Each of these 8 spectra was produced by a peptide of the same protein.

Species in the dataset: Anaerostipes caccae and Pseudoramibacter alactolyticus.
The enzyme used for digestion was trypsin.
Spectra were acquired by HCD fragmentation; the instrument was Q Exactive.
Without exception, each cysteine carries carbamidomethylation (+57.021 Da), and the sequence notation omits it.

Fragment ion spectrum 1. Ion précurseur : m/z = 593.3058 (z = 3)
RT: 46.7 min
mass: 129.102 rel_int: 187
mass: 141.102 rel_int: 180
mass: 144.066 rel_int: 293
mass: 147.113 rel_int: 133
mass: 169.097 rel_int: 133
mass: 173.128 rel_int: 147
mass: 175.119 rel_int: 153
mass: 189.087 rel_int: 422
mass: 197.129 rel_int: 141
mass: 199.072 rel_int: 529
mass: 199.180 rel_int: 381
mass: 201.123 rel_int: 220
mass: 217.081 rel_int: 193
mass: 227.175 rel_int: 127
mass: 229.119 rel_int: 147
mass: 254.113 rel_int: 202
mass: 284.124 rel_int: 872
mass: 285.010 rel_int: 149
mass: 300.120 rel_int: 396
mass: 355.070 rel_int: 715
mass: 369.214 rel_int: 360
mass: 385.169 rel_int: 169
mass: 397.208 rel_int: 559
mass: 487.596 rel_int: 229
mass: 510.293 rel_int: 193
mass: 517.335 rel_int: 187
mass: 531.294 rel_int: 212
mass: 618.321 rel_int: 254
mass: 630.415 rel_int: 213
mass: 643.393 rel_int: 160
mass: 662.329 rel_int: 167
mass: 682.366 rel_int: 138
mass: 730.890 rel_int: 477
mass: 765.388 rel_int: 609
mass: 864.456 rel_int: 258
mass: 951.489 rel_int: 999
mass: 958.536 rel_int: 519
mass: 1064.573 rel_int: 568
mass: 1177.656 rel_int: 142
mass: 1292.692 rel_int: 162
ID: DTTPADIISVFNNKDK [99%]
Matched peaks:
  951.489 y8
  284.124 int PAD
  765.388 y6
  1064.573 y9
  397.208 int PADI
  199.072 b2-H2O
  730.890 y13++
  189.087 a2
  300.120 b3-H2O
  199.180 int II-CO
  864.456 y7
  618.321 y5
  487.596 y13+++
  201.123 int IS
  217.081 b2
  510.293 int PADII
  129.102 y1-H2O
  141.102 int PA-CO
  385.169 int TPAD
  1292.692 y11
  173.128 int IS-CO
  229.119 int DI
  1177.656 y10
  682.366 y12++
  147.113 y1
  169.097 int PA
  227.175 int II

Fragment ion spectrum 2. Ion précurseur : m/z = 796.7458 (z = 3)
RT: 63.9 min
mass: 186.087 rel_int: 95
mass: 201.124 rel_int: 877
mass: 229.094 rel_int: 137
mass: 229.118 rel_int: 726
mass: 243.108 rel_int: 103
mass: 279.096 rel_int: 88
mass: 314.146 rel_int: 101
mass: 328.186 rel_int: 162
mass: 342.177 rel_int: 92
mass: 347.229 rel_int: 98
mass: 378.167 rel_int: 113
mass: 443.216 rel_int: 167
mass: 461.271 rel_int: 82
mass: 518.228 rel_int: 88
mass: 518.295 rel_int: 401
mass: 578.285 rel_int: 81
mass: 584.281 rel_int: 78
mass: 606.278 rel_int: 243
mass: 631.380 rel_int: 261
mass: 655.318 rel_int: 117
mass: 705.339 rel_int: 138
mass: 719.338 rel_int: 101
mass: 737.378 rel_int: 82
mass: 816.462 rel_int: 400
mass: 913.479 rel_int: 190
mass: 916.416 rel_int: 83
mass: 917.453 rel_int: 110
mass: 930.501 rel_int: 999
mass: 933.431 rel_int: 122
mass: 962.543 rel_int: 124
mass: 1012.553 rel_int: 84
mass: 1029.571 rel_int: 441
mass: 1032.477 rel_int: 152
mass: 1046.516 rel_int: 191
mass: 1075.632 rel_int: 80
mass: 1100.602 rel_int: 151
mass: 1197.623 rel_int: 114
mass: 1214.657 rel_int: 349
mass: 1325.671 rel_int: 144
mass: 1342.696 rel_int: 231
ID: DLVDYVNNIQNAVNGQIGNSLK [99%]
Matched peaks:
  930.501 y9
  201.124 a2
  229.118 b2
  1029.571 y10
  518.295 y5
  816.462 y8
  1214.657 y12
  631.380 y6
  606.278 b5
  1342.696 y13
  1046.516 b9
  913.479 y9-NH3
  443.216 b4
  328.186 b3
  1100.602 y11
  1325.671 y13-NH3
  705.339 b6
  229.094 int NN
  933.431 b8
  1197.623 y12-NH3
  378.167 int VDY
  243.108 int QN
  314.146 int QNA
  347.229 y3
  186.087 int NA
  342.177 int NNI
  279.096 int DY
  1012.553 y10-NH3
  916.416 b8-NH3
  461.271 y4
  578.285 a5

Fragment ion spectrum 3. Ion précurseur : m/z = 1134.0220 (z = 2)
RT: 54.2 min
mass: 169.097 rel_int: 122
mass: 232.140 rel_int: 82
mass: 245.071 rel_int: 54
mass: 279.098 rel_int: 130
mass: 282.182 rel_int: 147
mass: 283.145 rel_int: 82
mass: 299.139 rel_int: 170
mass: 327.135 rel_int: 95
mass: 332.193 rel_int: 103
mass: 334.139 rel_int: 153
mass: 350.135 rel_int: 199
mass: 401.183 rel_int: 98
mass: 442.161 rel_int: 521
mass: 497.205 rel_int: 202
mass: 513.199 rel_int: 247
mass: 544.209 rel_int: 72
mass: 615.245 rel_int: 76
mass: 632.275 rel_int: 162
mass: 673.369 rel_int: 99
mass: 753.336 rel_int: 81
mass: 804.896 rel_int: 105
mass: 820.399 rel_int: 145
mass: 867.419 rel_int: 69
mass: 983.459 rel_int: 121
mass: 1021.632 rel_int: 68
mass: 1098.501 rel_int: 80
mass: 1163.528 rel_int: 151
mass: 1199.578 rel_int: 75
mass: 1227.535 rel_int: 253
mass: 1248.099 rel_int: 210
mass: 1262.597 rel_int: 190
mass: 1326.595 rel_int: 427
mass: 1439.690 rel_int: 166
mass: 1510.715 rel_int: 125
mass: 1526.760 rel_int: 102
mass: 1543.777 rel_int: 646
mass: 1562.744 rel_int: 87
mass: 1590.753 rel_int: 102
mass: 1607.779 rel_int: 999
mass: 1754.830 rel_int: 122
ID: YYDAFPAIVEDYM(+15.99)NQVNAK [99%]
Matched peaks:
  1607.779 y14
  1543.777 y14-CH4SO
  442.161 b3
  1326.595 y11
  1227.535 y10
  513.199 b4
  497.205 int YDAF
  350.135 int YDA
  1262.597 y11-CH4SO
  299.139 a2
  1439.690 y12
  334.139 int DAF
  1163.528 y10-CH4SO
  282.182 int PAI
  820.399 y7
  279.098 int YD
  1510.715 y13
  1754.830 y15
  169.097 int PA
  983.459 y8
  332.193 y3
  1590.753 y14-NH3
  673.369 y6
  327.135 b2
  1098.501 y9

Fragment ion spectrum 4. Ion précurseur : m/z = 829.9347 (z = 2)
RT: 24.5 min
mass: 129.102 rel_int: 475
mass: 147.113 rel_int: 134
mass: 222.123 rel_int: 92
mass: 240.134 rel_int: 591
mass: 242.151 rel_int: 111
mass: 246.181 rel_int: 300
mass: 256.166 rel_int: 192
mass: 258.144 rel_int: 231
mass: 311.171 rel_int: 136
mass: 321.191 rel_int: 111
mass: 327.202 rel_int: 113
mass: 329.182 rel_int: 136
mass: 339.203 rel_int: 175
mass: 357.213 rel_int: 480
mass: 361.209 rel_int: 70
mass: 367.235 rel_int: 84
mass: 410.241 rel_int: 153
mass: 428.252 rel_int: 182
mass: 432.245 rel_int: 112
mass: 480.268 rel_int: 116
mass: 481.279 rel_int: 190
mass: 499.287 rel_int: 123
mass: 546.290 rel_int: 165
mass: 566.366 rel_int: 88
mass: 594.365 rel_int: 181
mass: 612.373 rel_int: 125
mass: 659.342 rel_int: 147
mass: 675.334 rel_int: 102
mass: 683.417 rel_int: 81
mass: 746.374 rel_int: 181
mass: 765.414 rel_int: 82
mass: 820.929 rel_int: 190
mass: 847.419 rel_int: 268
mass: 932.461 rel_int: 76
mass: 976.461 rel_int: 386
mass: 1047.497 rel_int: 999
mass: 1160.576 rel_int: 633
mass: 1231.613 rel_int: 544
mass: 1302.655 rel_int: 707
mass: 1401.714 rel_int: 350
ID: EKVAALAETAENADVK [99%]
Matched peaks:
  1047.497 y10
  1302.655 y13
  1160.576 y11
  240.134 b2-H2O
  1231.613 y12
  357.213 b3
  129.102 y1-H2O
  976.461 y9
  1401.714 y14
  246.181 y2
  847.419 y8
  258.144 b2
  256.166 int AAL
  820.929 precursor-H2O++
  481.279 b5-H2O
  428.252 b4
  746.374 y7
  594.365 b6-H2O
  339.203 b3-H2O
  546.290 y5
  410.241 b4-H2O
  147.113 y1
  612.373 b6
  499.287 b5
  327.202 int AALA
  432.245 y4
  242.151 int VAA
  675.334 y6
  765.414 y15++
  683.417 b7
  361.209 y3

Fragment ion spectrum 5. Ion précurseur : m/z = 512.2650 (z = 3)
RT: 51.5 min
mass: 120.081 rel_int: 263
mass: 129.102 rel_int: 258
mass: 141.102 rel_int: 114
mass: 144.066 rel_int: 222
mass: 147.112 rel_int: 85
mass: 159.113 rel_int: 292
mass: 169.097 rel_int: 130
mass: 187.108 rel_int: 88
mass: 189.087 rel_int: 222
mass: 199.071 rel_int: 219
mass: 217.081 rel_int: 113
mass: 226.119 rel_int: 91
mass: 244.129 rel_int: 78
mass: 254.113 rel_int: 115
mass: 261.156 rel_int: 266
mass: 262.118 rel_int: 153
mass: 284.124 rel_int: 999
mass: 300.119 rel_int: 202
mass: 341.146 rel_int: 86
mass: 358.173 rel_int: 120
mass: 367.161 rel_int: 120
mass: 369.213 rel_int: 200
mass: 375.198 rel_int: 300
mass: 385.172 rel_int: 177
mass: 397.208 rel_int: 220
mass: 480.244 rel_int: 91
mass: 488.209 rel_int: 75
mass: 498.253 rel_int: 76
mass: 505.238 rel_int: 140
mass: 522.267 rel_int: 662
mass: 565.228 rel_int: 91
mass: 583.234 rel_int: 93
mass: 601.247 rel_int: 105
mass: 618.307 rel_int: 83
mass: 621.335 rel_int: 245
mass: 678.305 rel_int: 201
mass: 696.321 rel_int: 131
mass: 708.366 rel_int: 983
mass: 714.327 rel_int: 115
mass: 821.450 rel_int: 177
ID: DTTPADIISVFNNK [99%]
Matched peaks:
  284.124 int PAD
  708.366 y6
  522.267 y4
  375.198 y3
  159.113 int SV-CO
  261.156 y2
  120.081 imm. F
  129.102 y1-H2O
  621.335 y5
  189.087 a2
  397.208 int PADI
  199.071 b2-H2O
  300.119 b3-H2O
  821.450 y7
  385.172 int TPAD
  262.118 int FN
  505.238 y4-NH3
  696.321 b7-H2O
  169.097 int PA
  358.173 y3-NH3
  714.327 b7
  141.102 int PA-CO
  217.081 b2
  601.247 b6
  583.234 b6-H2O
  187.108 int SV
  147.112 y1
  244.129 y2-NH3

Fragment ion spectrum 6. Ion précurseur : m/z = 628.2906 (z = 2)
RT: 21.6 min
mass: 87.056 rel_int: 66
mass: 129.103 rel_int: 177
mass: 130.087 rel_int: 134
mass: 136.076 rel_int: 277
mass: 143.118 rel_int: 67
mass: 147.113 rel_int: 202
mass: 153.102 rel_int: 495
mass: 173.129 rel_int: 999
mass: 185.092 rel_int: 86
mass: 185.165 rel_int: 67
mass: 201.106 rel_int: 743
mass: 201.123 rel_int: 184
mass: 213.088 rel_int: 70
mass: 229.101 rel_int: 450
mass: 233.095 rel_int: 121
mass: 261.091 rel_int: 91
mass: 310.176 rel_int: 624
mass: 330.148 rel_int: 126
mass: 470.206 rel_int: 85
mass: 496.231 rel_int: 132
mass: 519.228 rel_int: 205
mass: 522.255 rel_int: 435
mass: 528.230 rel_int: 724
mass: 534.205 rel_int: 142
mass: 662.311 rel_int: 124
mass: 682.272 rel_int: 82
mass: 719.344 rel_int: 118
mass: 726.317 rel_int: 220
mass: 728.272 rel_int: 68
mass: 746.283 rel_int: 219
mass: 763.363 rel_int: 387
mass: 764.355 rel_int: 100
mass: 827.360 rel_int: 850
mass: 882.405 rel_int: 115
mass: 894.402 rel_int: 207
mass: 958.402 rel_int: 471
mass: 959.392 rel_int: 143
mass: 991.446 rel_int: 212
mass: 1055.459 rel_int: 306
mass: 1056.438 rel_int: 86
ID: SLPMTGM(+15.99)PDYK [99%]
Matched peaks:
  173.129 a2
  827.360 y7
  201.106 int PM-CO
  528.230 y9++
  310.176 y2
  958.402 y8
  229.101 int PM
  522.255 y4
  763.363 y7-CH4SO
  1055.459 y9
  136.076 imm. Y
  726.317 y6
  894.402 y8-CH4SO
  519.228 y9-H2O++
  147.113 y1
  201.123 b2
  129.103 y1-H2O
  534.205 int PMTGM(+15.99)
  130.087 y1-NH3
  496.231 y9-CH4SO++
  330.148 int PMT
  662.311 y6-CH4SO
  233.095 int MT
  882.405 b9-CH4SO
  185.092 int PD-CO
  213.088 int PD

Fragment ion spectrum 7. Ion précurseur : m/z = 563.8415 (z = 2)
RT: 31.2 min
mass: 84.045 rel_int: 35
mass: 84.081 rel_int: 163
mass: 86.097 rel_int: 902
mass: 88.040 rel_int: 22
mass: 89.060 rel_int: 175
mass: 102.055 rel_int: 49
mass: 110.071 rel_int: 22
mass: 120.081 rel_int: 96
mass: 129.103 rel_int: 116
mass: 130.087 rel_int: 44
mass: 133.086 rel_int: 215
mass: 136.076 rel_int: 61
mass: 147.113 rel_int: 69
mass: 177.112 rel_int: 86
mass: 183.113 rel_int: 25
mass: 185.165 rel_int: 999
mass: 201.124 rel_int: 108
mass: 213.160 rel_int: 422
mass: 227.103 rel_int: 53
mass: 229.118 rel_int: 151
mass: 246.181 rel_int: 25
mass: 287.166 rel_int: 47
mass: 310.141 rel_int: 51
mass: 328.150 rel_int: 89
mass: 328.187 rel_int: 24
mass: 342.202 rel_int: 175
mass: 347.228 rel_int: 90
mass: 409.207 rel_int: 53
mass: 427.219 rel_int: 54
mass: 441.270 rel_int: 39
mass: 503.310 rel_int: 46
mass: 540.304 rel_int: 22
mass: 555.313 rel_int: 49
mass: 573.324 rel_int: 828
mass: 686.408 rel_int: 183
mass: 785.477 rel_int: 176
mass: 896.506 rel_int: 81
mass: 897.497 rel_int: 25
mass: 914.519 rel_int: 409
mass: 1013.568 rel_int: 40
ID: LVEVIPETVK [99%]
Matched peaks:
  185.165 a2
  86.097 imm. L/I
  573.324 y5
  213.160 b2
  914.519 y8
  686.408 y6
  785.477 y7
  342.202 b3
  84.081 imm. K-NH3
  229.118 int VE
  129.103 y1-H2O
  201.124 int TV
  347.228 y3
  328.150 int PET
  896.506 y8-H2O
  147.113 y1
  427.219 int PETV
  227.103 int PE
  310.141 int PET-H2O
  102.055 imm. E
  555.313 y5-H2O
  287.166 y5++
  130.087 y1-NH3
  441.270 b4
  84.045 imm. E-H2O
  183.113 int TV-H2O
  897.497 y8-NH3
  246.181 y2
  328.187 int VEV

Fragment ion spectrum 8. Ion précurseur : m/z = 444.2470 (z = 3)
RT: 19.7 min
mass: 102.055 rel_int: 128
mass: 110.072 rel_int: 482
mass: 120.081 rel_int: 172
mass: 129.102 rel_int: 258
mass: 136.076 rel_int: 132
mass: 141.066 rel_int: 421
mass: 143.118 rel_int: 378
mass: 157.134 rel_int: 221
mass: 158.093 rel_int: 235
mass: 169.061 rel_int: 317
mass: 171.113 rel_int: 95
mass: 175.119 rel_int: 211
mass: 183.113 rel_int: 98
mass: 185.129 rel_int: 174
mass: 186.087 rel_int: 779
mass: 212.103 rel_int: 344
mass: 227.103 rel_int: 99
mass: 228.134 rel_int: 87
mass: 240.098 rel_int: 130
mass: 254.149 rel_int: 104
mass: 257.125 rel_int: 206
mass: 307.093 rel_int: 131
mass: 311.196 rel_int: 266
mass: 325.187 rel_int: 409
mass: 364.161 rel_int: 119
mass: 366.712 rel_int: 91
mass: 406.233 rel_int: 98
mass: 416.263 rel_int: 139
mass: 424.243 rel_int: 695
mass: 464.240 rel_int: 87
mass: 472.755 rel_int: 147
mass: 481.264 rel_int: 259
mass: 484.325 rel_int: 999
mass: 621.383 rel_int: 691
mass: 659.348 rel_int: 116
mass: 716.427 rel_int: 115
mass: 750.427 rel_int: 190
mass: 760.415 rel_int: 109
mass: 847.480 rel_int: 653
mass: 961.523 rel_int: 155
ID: ANALNPEHPVLR [99%]
Matched peaks:
  484.325 y4
  186.087 b2
  424.243 y7++
  621.383 y5
  847.480 y7
  110.072 imm. H
  325.187 int LNP
  212.103 int NP
  169.061 b2-NH3
  311.196 y5++
  481.264 y8++
  158.093 a2
  157.134 int AL-CO
  175.119 y1
  257.125 b3
  750.427 y6
  185.129 int AL
  961.523 y8
  472.755 y8-NH3++
  240.098 b3-NH3
  102.055 imm. E
  364.161 int PEH
  227.103 int PE
  366.712 y6-H2O++
  228.134 int LN

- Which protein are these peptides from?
  Pyruvate:ferredoxin oxidoreductase (nifJ, B0MBA7, Anaerostipes caccae).

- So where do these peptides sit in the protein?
  ANALNPEHPVLR (205-216), YYDAFPAIVEDYMNQVNAK (235-253), LVEVIPETVK (313-322), DTTPADIISVFNNK (369-382), DTTPADIISVFNNKDK (369-384), DLVDYVNNIQNAVNGQIGNSLK (635-656), SLPMTGMPDYK (726-736), EKVAALAETAENADVK (897-912).

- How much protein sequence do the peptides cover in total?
  106 out of 1174 residues (9%).